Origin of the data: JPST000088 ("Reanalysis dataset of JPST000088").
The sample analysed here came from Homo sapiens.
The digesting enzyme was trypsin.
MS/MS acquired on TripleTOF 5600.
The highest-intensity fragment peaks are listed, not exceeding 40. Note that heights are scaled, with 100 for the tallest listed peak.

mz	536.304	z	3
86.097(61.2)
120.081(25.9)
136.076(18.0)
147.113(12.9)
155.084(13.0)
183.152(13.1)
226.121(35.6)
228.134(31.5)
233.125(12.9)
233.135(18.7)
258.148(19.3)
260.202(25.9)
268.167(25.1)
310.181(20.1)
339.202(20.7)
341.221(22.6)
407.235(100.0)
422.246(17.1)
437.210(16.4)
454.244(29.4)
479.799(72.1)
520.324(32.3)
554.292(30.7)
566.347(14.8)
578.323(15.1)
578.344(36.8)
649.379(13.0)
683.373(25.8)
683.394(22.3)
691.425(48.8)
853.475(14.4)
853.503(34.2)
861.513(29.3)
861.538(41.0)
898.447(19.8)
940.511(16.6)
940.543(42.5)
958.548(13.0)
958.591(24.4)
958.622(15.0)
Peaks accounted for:
  147.113 y1
  310.181 y2
  407.235 y3
  683.373 y5
  853.475 y7
  940.511 y8
  155.084 b2
  268.167 b3
  339.202 b4
  554.292 b6
  649.379 b7-H2O
  86.097 immonium L/I
  136.076 immonium Y
Ranking:
- GPLASQISGLYLPYK	very strong
Monoisotopic mass: 1605.8766 Da
Protein match: 5'-nucleotidase (NT5E, P21589)
Residues: 148-162
Taxon: Homo sapiens
Neutral mass: 1605.890 Da
Residues whose order the peaks leave open: G1-P2, S5-Q6, G9-L10, Y11-L12